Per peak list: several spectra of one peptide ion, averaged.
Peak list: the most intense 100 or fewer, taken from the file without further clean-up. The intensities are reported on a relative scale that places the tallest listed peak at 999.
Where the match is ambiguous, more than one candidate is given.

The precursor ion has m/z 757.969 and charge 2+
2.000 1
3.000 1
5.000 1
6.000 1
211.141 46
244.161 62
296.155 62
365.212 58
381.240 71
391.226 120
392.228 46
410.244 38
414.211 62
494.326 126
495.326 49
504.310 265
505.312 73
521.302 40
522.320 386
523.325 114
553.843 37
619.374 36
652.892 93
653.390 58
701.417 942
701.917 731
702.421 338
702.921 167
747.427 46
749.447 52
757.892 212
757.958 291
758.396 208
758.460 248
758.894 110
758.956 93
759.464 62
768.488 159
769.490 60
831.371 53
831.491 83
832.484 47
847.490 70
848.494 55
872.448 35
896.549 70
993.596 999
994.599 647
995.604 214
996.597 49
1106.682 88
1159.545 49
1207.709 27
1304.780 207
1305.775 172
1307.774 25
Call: LPPTIPGAPVVGGLVK (90%)
Elemental formula: C72H123N17O18 | Theoretical neutral mass: 1513.9232 Da | Residues the ladder does not order: G7-A8, P9-K16
Ions assigned:
993.596 y11+
701.417 y15++
701.917 y15++ isotope
994.599 y11+ isotope
522.320 b5+
702.421 y15++ 2nd isotope
757.958 prec++
504.310 b5-H2O+
758.460 prec++ isotope
995.604 y11+ 2nd isotope
1304.780 y14+
1305.775 y14+ isotope
702.921 y15++ 3rd isotope
768.488 y8+
494.326 a5+
391.226 b4-H2O+
523.325 internal PVVGGL
652.892 y14++
758.956 prec++ 2nd isotope
1106.682 y12+
505.312 b5-H2O+ isotope
896.549 y10+
296.155 internal PPT
759.464 prec++ 3rd isotope
769.490 y8+ isotope
653.390 y14++ isotope
749.447 prec-NH3++
996.597 y11+ 3rd isotope
495.326 a5+ isotope
211.141 b2+
392.228 b4-H2O+ isotope
747.427 b8+
521.302 internal PGAPVV
553.843 y12++
619.374 b6+
1207.709 y13+

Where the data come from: The sample originates from Zea mays. How were the ions fragmented? By CID.